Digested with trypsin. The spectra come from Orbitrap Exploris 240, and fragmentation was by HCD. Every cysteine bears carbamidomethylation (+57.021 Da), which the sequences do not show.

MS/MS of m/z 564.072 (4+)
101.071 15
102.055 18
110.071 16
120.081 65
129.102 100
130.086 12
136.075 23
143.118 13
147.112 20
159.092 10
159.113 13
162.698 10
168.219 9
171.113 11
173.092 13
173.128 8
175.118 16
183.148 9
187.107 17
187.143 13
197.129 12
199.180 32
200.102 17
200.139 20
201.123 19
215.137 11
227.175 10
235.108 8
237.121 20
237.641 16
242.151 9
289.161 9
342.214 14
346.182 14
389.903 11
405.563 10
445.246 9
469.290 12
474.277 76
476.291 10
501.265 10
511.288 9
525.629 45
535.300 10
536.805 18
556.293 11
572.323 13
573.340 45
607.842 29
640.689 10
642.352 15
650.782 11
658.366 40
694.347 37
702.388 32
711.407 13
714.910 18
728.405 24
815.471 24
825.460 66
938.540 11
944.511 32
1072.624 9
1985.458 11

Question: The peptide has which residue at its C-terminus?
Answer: The residue is lysine (K).

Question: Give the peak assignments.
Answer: {"y1 +K": 147.112, "y5": 474.277, "y5++": 237.641, "y6 +V": 573.340, "y7 +E": 702.388, "y8 +I": 815.471, "y9 +E": 944.511, "y10++ +K": 536.805, "y11++ +A": 572.323, "y12++ +A": 607.842, "y12+++": 405.563, "y13++ +T": 658.366, "y14++ +I": 714.910, "b2 +AQ": 200.102, "b4 +LR": 469.290, "b6 +EL": 711.407, "b7 +N": 825.460, "b8 +I": 938.540, "y1-H2O": 129.102, "y1-NH3": 130.086, "b9-H2O++": 511.288, "internal-TA": 173.092, "internal-IT-CO": 187.143, "internal-IT-H2O": 197.129, "internal-AK": 200.139, "internal-IT": 215.137, "internal-QL": 242.151, "immonium Q": 101.071, "immonium E": 102.055}

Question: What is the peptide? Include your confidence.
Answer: AQLRELNITAAKEIEVGGGRK
Match confidence: 0.99

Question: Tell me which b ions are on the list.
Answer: b2, b4, b6, b7 and b8.

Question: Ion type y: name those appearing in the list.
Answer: y1, y5, y6, y7, y8, y9, y10, y11, y12, y13 and y14.

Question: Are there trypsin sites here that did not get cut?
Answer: Count: 3. Location: after R4, K12 and R20.

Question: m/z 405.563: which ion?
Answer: m/z: 405.563 | Ion: y12+++ | Description: the last 12 residues (AAKEIEVGGGRK), charge 3+